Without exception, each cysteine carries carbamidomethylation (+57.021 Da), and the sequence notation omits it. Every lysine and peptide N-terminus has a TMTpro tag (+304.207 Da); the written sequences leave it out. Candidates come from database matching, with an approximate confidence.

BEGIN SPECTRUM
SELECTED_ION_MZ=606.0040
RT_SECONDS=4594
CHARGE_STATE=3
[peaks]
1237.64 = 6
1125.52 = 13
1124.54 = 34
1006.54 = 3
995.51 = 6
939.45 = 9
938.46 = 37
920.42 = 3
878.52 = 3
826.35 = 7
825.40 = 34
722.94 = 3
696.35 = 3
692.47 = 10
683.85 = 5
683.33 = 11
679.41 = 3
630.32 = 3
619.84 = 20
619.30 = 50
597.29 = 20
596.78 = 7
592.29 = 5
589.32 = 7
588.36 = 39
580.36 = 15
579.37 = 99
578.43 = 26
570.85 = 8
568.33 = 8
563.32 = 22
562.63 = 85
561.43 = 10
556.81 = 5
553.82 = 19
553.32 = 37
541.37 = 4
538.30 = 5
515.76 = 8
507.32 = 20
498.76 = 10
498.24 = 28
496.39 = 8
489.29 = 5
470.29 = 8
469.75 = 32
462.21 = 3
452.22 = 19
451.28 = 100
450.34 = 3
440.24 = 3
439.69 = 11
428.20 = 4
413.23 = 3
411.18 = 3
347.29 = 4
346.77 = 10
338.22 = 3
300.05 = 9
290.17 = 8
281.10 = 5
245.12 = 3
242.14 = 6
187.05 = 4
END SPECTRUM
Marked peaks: 451.28 -> y1 +K | 579.37 -> y2 +Q | 290.17 -> y2++ | 692.47 -> y3 +L | 346.77 -> y3++ | 878.52 -> y5 +GE | 439.69 -> y5++ | 496.39 -> y6++ +I | 696.35 -> b3 +DEF | 825.40 -> b4 +E | 938.46 -> b5 +I | 469.75 -> b5++ | 995.51 -> b6 +G | 498.24 -> b6++ | 1124.54 -> b7 +E | 562.63 -> b7++ | 1237.64 -> b8 +L | 619.30 -> b8++ | 683.33 -> b9++ +Q | 920.42 -> b5-H2O | 489.29 -> b6-H2O++ | 553.82 -> b7-H2O++ | 452.22 -> y1 13C | 580.36 -> y2 13C | 826.35 -> b4 13C | 939.45 -> b5 13C | 1125.52 -> b7 13C
Call: DEFEIGELQK 0.99
Modified residues: only the fixed ones
Elemental formula: C69[13C]14H132N14[15N]4O26
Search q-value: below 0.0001
Order not fixed by the main ion series: D1-F3

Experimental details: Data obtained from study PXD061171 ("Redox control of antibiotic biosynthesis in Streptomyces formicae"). Material from Streptomyces formicae was analysed. Sample conditions: material: whole-cell biomass; medium: SFM agar; time: 5 days growth. Digestion: trypsin. The mass spectrometer used was Orbitrap Eclipse, with CID as the fragmentation method. Fragments were measured at unit resolution, so match them within 0.5 m/z.